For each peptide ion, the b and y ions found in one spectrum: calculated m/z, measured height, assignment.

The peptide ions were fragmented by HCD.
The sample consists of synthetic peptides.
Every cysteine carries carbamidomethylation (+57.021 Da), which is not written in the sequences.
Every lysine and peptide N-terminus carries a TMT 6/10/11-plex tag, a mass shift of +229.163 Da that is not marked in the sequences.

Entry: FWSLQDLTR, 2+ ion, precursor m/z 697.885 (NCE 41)
175.1190 78 y1
276.1666 14 y2
373.2138 3 y6++
377.2386 73 b1
389.2507 100 y3
504.2776 10 y4
563.3179 28 b2
632.3362 24 y5
650.3500 58 b3
745.4203 15 y6
763.4340 24 b4
832.4523 18 y7
891.4926 10 b5
1006.5195 44 b6
1018.5316 23 y8
1119.6036 2 b7

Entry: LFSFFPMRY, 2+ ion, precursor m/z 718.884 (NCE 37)
182.0812 3 y1
338.1823 8 y2
343.2543 67 b1
469.2228 2 y3
490.3227 31 b2
566.2755 32 y4
577.3547 54 b3
628.3466 25 b8++
713.3439 15 y5
724.4232 100 b4
860.4124 12 y6
871.4915 84 b5
947.4444 28 y7
968.5443 3 b6
1094.5128 59 y8
1099.5848 12 b7

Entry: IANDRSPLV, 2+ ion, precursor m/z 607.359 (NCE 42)
118.0863 6 y1
231.1703 31 y2
328.2231 42 y3
343.2543 75 b1
400.2348 100 b5++
414.2914 47 b2
415.2551 10 y4
443.7508 25 b6++
492.2772 6 b7++
528.3343 42 b3
548.8193 20 b8++
571.3562 85 y5
643.3613 90 b4
686.3832 9 y6
800.4261 8 y7
871.4632 52 y8
886.4944 4 b6

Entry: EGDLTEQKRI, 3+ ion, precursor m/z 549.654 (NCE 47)
132.1019 2 y1
288.2030 5 y2
359.2128 14 b1
387.2634 5 y4++
416.2343 14 b2
502.3085 12 y6++
531.2612 100 b3
558.8505 8 y7++
616.3640 3 y8++
644.3453 20 b4
644.8748 2 y9++
745.3929 15 b5
874.4355 5 b6
1002.4941 3 b7